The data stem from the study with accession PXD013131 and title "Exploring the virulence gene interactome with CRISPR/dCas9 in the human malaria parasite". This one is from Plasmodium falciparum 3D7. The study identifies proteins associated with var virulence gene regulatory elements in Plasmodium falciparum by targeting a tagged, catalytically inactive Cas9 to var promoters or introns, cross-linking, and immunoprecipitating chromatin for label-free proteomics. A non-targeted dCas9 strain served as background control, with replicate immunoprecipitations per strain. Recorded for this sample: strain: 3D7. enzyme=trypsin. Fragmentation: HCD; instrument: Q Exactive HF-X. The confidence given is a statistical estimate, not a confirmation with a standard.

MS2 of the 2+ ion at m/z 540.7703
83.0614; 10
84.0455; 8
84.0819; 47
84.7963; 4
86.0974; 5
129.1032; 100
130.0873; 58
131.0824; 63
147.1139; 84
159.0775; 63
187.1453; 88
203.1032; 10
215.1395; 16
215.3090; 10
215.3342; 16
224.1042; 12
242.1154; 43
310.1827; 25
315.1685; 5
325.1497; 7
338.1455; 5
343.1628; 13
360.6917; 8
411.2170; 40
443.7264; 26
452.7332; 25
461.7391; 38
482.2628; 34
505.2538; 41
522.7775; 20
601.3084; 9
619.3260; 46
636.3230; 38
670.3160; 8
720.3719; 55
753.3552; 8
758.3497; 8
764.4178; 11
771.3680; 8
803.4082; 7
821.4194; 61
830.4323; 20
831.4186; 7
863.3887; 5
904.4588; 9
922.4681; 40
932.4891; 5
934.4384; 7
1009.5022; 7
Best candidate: ASTTTHATYK
Posterior probability: 99%
PTMs: none; Bonds covered: 9 of 9; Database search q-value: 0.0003; Protein's organism: Plasmodium falciparum
Fragment assignments: immonium K-NH3 84.0819, y1-H2O 129.1032, y1-NH3 130.0873, a2 131.0824, y1 147.1139, b2 159.0775, internal-TT 203.1032, b3-H2O 242.1154, b4-H2O 343.1628, y6++ 360.6917, y7++ 411.2170, y8-H2O++ 452.7332, y8++ 461.7391, y4 482.2628, y9++ 505.2538, y5-H2O 601.3084, y5 619.3260, b7 670.3160, y6 720.3719, b8-H2O 753.3552, b8 771.3680, y7-H2O 803.4082, y7 821.4194, y8-H2O 904.4588, y8 922.4681, b9 934.4384, y9 1009.5022